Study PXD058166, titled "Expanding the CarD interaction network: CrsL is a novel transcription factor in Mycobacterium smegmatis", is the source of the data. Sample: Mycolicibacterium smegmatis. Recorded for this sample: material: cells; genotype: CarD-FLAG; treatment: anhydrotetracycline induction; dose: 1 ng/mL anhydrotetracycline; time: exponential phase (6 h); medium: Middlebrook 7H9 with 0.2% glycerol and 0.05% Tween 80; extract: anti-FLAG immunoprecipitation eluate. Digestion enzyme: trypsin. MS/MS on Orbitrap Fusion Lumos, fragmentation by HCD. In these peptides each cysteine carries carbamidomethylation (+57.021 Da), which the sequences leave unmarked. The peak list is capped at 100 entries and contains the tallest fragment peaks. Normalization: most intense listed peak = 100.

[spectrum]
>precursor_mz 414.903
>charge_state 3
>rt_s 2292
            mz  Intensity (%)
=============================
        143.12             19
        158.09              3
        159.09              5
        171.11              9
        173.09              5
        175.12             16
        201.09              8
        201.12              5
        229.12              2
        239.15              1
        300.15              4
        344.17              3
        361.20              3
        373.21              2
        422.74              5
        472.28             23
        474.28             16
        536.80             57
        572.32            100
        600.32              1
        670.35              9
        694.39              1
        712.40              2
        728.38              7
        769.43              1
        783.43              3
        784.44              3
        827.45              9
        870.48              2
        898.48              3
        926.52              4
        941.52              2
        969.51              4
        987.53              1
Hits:
#1 VAEVVRDLWR	99%
PTMs: none; Formula: C56H91N17O15; Theoretical neutral mass: 1241.6881 Da; Share of listed intensity explained: 90%; Cleavages seen: 8 of 9; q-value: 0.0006; From protein: RNA polymerase-binding transcription factor CarD (carD, A0R561); Organism: Mycolicibacterium smegmatis; Measured neutral mass: 1241.687 Da
What each peak is: 143.12 [a2], 158.09 [y1-NH3], 159.09 [immonium W], 171.11 [b2], 173.09 [internal-AE-CO], 175.12 [y1], 201.09 [internal-AE], 201.12 [internal-EV-CO], 229.12 [internal-EV], 300.15 [b3], 344.17 [y2-NH3], 361.20 [y2], 373.21 [y5 2+], 422.74 [y6 2+], 472.28 [y7 2+], 474.28 [y3], 536.80 [y8 2+], 572.32 [y9 2+], 728.38 [y5-NH3], 827.45 [y6-NH3], 926.52 [y7-NH3]